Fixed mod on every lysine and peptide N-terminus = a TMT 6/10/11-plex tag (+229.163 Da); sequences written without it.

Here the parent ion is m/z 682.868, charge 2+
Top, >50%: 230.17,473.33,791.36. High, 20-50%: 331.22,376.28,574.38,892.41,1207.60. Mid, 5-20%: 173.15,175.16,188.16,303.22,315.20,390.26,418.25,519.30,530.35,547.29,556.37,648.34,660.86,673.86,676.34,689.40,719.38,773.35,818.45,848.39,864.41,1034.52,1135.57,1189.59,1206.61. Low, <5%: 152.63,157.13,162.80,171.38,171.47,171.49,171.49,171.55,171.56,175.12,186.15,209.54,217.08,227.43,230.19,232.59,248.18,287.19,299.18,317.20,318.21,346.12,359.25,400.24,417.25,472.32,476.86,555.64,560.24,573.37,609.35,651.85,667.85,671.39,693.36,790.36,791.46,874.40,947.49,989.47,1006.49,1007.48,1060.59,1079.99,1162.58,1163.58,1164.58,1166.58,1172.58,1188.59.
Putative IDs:
  TSEEDTPK [99%]
PTMs: only the fixed ones
Molecular formula: C52[13C]8H99N11[15N]2O22
Monoisotopic mass: 1363.7237 Da
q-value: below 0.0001
Protein match: Inhibitor of growth protein 5 (ING5, Q8WYH8)
Location: 147-154
Taxon: Homo sapiens
Order not shown by the fragments: none
Fragment annotation: tag ion = 230.17 | b5 = 791.36 | y2 = 473.33 | y3 = 574.38 | y1 = 376.28 | b6 = 892.41 | b1 = 331.22 | b3 = 547.29 | a1 = 303.22 | b2 = 418.25 | a3 = 519.30 | b4 = 676.34 | a6 = 864.41 | y5 = 818.45 | y7 = 1034.52 | y4 = 689.40 | a4 = 648.34 | b5-18 = 773.35 | a2 = 390.26 | y3-18 = 556.37 | prec-18^2 = 673.86 | b6-18 = 874.40 | int SE = 217.08 | y4-18 = 671.39 | y6 = 947.49 | b2-18 = 400.24 | b7 = 989.47 | y1-17 = 359.25 | int SEE = 346.12

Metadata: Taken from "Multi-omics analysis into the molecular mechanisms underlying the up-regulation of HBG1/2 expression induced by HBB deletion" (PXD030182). This sample is of Homo sapiens origin. Experimental condition: strain: HUDEP2; material: cells; mixed conditions: wild type and HBB knockout. The protein sample was treated with trypsin for digestion. Instrument: LTQ Orbitrap; fragmentation: HCD.